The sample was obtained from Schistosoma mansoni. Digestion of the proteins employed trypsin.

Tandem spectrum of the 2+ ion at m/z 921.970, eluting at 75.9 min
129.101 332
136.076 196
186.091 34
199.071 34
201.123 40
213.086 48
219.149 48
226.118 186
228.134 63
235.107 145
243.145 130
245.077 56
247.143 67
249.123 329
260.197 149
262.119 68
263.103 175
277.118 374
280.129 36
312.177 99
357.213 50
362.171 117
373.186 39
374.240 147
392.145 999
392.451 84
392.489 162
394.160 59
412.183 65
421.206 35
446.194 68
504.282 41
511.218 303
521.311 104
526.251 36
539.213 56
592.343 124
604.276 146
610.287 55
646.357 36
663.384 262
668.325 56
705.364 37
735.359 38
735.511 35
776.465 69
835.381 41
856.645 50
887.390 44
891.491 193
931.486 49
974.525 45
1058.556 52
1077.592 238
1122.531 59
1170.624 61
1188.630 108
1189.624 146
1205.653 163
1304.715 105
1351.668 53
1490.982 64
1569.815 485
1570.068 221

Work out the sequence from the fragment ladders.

The neutral mass of the precursor (m/z 921.970, 2+) is 1841.925 Da.

y ions in order from the C-terminus, measured from water plus a proton (19.018):
y2 260.197: +241.179 = maybe K + L/I; order not shown
y3 374.240: +114.043 = N
y4 521.311: +147.071 = F
y5 592.343: +71.032 = A
y6 663.384: +71.041 = A
y7 776.465: +113.081 = L/I
y8 891.491: +115.026 = D
y10 1077.592: +186.101 = maybe S + V; order not shown
y11 1205.653: +128.061 = Q
y12 1304.715: +99.062 = V
Gap from the last y ion to MH+: 538.22 = an open gap

b series (read from the N-terminus; start 1.007, a proton):
b2 277.118: +276.111 = maybe E + F; order not shown
b3 392.145: +115.027 = D
b4 539.213: +147.068 = F

So far the sequence reads [276.111]DFVQ[186.101]DLAAFN[241.179], with masses in place of the unread parts. L = Leu or Ile.

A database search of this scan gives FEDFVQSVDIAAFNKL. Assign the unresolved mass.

276.111: FE, 276.111 by calculation
186.101: SV, 186.100 by calculation
241.179: KL, 241.179 by calculation
The peptide's calculated mass is 1841.920 Da.

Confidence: 99%
Matched peaks: y2 at 260.197; y3 at 374.240; y4 at 521.311; y5 at 592.343; y6 at 663.384; y7 at 776.465; y8 at 891.491; y10 at 1077.592; y11 at 1205.653; y12 at 1304.715; b2 at 277.118; b3 at 392.145; b4 at 539.213; y3-NH3 at 357.213; y4-NH3 at 504.282; y6-NH3 at 646.357; y11-NH3 at 1188.630; a2 at 249.123; a4 at 511.218; int. FV-CO at 219.149; int. VQ at 228.134; int. DF-CO at 235.107; int. NK at 243.145; int. ED at 245.077; int. FV at 247.143; int. FN at 262.119; int. DF at 263.103; int. DFV at 362.171; y11-NH3+i at 1189.624